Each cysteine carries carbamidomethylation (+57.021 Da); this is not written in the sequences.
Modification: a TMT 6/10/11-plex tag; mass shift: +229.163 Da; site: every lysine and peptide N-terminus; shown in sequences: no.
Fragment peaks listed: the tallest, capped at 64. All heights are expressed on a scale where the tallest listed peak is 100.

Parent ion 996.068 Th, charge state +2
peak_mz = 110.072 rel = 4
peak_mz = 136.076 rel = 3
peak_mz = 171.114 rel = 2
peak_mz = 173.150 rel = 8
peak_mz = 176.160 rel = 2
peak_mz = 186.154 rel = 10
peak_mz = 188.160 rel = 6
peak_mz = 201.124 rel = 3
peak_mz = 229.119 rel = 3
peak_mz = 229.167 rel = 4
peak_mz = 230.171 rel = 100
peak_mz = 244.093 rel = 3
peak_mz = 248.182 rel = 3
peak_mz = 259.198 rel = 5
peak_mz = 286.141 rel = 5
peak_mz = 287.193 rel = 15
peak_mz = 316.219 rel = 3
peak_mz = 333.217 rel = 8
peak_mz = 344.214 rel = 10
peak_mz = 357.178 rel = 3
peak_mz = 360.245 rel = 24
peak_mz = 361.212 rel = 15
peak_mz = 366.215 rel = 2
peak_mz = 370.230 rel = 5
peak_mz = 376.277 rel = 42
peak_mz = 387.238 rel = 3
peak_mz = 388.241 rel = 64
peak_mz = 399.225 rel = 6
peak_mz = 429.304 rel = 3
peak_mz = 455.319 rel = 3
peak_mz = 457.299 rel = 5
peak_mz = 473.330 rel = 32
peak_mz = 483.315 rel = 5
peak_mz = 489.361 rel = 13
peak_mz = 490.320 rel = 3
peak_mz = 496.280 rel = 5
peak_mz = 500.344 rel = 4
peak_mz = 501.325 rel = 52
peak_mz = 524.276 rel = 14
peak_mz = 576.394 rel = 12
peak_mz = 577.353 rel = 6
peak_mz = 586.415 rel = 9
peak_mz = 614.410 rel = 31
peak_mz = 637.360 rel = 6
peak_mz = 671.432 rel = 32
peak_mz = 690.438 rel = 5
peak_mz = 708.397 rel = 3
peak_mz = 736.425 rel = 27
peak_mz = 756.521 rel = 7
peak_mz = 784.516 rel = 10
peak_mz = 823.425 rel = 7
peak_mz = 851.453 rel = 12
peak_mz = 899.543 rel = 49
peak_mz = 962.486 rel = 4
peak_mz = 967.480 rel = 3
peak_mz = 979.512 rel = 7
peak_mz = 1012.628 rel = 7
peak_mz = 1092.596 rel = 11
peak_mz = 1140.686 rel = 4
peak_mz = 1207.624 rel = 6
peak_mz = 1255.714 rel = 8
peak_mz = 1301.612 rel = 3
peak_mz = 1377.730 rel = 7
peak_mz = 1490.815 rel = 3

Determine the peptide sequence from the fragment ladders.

A precursor at m/z 996.068 with charge 2+ means a neutral mass of 1990.121 Da.

For the y series, read from the C-terminus and start from water plus a proton (19.018):
y1 376.277: +357.259 = K(+229.16)
y2 489.361: +113.084 = L/I
y3 576.394: +87.033 = S
y4 736.425: +160.031 = C(+57.02)
y5 851.453: +115.028 = perhaps D
y6 979.512: +128.059 = Q
y7 1092.596: +113.084 = L/I
y8 1207.624: +115.028 = D
y10 1377.730: +170.106 = possibly A + V, or G + L/I (order not shown)
y11 1490.815: +113.085 = L/I
MH+ - last y ion: 500.31 = residues left unassigned

b-ion series, N-terminus onward, starting at 1.007 (a proton):
b1 287.193: +286.186 = G with the terminal +229.16
b2 388.241: +101.048 = T
b3 501.325: +113.084 = L/I
b4 614.410: +113.085 = L/I
b5 671.432: +57.022 = G
b6 784.516: +113.084 = L/I
b7 899.543: +115.027 = D
b8 1012.628: +113.085 = L/I
b9 1140.686: +128.058 = Q
b10 1255.714: +115.028 = perhaps D

Combined: GTLLGLDLQ<gap 115.028>CSLK. These steps give only the mass of each gap. Any L could be I.

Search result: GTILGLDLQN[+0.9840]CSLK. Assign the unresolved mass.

Gap 115.028 -> N[+0.9840] (115.027)
The peptide's calculated mass is 1990.117 Da.

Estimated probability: 99%
What each peak is: int. LG at 171.114; int. SL at 201.124; int. LD at 229.119; tag ion at 230.171; int. QN[+0.9840] at 244.093; a1 at 259.198; int. GLD at 286.141; b1 at 287.193; int. DLQ at 357.178; a2 at 360.245; b2-H2O at 370.230; y1 at 376.277; b2 at 388.241; int. LGLD at 399.225; a3 at 473.330; b3-H2O at 483.315; y2 at 489.361; b3 at 501.325; y3 at 576.394; a4 at 586.415; b4 at 614.410; b5 at 671.432; y4 at 736.425; a6 at 756.521; b6 at 784.516; y5 at 851.453; b7 at 899.543; y6-NH3 at 962.486; y6 at 979.512; b8 at 1012.628; y7 at 1092.596; b9 at 1140.686; y8 at 1207.624; b10 at 1255.714; y10 at 1377.730; y11 at 1490.815